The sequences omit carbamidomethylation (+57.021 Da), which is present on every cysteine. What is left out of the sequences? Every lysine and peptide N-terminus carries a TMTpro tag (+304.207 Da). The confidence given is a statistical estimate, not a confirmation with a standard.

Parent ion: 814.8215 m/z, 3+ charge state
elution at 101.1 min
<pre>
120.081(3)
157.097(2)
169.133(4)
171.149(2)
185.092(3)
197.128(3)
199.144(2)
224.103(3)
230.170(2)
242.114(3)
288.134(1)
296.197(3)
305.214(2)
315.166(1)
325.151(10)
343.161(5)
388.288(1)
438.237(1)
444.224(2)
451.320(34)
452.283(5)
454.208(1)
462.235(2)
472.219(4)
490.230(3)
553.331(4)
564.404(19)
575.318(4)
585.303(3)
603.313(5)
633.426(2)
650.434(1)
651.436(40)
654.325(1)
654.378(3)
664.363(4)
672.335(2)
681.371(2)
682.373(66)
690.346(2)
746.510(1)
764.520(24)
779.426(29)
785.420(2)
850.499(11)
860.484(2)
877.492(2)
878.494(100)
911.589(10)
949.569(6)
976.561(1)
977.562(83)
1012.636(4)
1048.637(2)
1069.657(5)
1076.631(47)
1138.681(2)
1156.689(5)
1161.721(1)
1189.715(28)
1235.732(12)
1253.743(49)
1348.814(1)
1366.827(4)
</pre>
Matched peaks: {"451.320": "y1", "564.404": "y2", "651.436": "y3", "764.520": "y4", "911.589": "y5", "1012.636": "y6", "1069.657": "y7", "1156.689": "y8", "1253.743": "y9", "1366.827": "y10", "452.283": "b1", "553.331": "b2", "682.373": "b3", "779.426": "b4", "878.494": "b5", "977.562": "b6", "1076.631": "b7", "1189.715": "b8", "633.426": "y3-H2O", "746.510": "y4-H2O", "1138.681": "y8-H2O", "1235.732": "y9-H2O", "1348.814": "y10-H2O", "664.363": "b3-H2O", "860.484": "b5-H2O", "654.378": "a3", "850.499": "a5", "949.569": "a6", "1048.637": "a7", "1161.721": "a8", "157.097": "internal PS-CO", "169.133": "internal PV-CO", "171.149": "internal VV-CO", "185.092": "internal PS", "197.128": "internal PV", "199.144": "internal VV", "224.103": "internal PSG-H2O", "242.114": "internal PSG", "296.197": "internal PVV", "343.161": "internal PSGT", "490.230": "internal PSGTF", "603.313": "internal PSGTFL", "120.081": "Imm-F", "305.214": "whole tag"}
Top candidate: FTEPVVVLPSGTFLSLK (prob. 0.99)
PTMs: only the fixed ones | Elemental formula: C104[13C]14H190N20[15N]4O30 | Theoretical neutral mass: 2441.4431 Da | Precursor mass error: -0.2 ppm | Intensity explained: 93% | Protein: Syntaxin binding protein 5L (Stxbp5l, D3ZU84) | Position in protein: 876-892 | Neutral mass: 2441.443 Da

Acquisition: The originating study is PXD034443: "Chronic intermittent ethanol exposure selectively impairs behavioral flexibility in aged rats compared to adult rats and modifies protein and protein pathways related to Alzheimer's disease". The sample material stems from Rattus norvegicus. enzyme=trypsin. Run on Q Exactive HF.